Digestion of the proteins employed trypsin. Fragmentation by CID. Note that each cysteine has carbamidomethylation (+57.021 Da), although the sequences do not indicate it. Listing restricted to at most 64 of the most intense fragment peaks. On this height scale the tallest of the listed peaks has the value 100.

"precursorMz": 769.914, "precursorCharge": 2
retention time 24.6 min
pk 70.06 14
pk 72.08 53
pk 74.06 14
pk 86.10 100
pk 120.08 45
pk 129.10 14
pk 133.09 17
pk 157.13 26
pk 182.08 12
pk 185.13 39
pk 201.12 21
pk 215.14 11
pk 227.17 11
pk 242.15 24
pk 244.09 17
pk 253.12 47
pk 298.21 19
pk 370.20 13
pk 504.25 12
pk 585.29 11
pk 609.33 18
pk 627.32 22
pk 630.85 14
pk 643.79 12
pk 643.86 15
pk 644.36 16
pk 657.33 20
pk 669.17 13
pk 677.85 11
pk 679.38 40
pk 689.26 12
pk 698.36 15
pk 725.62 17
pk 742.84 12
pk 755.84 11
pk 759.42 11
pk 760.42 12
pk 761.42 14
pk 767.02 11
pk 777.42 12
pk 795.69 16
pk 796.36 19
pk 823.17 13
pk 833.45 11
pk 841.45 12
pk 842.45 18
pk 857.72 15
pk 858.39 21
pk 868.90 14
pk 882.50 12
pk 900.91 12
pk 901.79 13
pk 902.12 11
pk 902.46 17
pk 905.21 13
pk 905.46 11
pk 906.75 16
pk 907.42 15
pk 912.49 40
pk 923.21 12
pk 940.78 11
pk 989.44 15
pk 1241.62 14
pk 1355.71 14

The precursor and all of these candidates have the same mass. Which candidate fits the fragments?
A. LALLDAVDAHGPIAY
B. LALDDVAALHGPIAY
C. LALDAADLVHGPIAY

Pick B, LALDDVAALHGPIAY. In terms of matched b and y ions, the counts are 10 for A, 14 for B and 10 for C.

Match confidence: confident
Interpreted peaks:
ion	m/z
y1	182.08
y2	253.12
y6	657.33
y8	841.45
y9	912.49
y12	1241.62
y13^2+	677.85
b2	185.13
b3	298.21
b6	627.32
b7	698.36
b9	882.50
b13^2+	643.86
b14^2+	679.38
b6-18	609.33
a2	157.13
internal VAA	242.15
imm(P)	70.06
imm(V)	72.08
imm(L/I)	86.10
b13^2+ iso1	644.36